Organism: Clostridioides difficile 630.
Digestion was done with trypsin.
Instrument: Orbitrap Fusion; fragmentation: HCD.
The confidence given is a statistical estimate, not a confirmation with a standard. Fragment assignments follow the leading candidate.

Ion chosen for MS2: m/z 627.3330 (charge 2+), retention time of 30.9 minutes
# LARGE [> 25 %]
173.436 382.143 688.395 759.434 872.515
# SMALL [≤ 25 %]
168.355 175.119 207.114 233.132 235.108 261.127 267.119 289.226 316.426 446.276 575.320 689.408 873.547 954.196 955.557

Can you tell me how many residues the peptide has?
It contains 11 residues.

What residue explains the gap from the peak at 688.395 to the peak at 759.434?
A residue mass of 71.037, that of alanine (A), matches the observed gap of 71.039.

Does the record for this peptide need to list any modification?
Yes. Modification(s): oxidation on M3.

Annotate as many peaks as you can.
175.119	y1+
446.276	y4+
575.320	y5+
688.395	y6+
759.434	y7+
872.515	y8+
235.108	b2+
382.143	b3+
955.557	y9-CH4SO+
207.114	a2+
233.132	M(ox)I-CO internal
261.127	M(ox)I internal

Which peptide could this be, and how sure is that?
{"AYM(ox)IALESLAR": 0.99}

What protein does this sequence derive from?
DUF6398 domain-containing protein (CD630_22580, Q185D3), residues 189 to 199.

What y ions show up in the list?
y1, y4, y5, y6, y7 and y8.

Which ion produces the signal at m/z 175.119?
The signal at m/z 175.119 is annotated y1+: the last residue (R), charge 1+.